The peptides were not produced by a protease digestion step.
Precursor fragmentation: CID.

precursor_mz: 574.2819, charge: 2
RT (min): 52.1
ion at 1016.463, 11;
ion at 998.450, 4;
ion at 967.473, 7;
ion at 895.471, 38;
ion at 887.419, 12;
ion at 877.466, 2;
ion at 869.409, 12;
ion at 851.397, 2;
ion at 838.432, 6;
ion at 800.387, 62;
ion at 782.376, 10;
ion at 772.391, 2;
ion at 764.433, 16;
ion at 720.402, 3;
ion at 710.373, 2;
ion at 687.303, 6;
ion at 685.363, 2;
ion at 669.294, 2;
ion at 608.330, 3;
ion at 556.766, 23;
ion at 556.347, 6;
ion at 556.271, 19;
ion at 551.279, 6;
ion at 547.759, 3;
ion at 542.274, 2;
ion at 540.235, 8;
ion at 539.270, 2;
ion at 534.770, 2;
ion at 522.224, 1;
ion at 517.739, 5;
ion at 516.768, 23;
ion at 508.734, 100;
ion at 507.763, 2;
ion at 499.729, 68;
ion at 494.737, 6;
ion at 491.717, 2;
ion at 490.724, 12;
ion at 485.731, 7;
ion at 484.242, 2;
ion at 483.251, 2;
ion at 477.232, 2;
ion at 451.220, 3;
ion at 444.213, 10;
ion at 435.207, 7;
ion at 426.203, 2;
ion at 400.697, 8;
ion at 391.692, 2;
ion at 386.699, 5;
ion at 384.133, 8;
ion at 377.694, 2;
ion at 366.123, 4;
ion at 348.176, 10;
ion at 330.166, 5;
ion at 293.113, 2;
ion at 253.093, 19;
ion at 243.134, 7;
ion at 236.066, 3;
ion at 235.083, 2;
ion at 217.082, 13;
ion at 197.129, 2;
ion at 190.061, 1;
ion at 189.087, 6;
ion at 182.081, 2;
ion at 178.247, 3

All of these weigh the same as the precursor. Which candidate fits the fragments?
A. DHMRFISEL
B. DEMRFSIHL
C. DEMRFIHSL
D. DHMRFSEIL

DHMRFISEL, labeled A.

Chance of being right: 99%
Annotated peaks: 189.087 is internal SE-CO | 217.082 is internal SE | 235.083 is b2-H2O+ | 243.134 is y2-H2O+ | 253.093 is b2+ | 330.166 is y3-H2O+ | 348.176 is y3+ | 366.123 is b3-H2O+ | 384.133 is b3+ | 391.692 is b6-H2O++ | 400.697 is b6++ | 435.207 is b7-H2O++ | 444.213 is b7++ | 477.232 is internal FISE | 499.729 is b8-H2O++ | 507.763 is y8-H2O++ | 508.734 is b8++ | 516.768 is y8++ | 522.224 is b4-H2O+ | 540.235 is b4+ | 608.330 is y5+ | 669.294 is b5-H2O+ | 687.303 is b5+ | 764.433 is y6+ | 772.391 is a6+ | 782.376 is b6-H2O+ | 800.387 is b6+ | 869.409 is b7-H2O+ | 877.466 is y7-H2O+ | 887.419 is b7+ | 895.471 is y7+ | 998.450 is b8-H2O+ | 1016.463 is b8+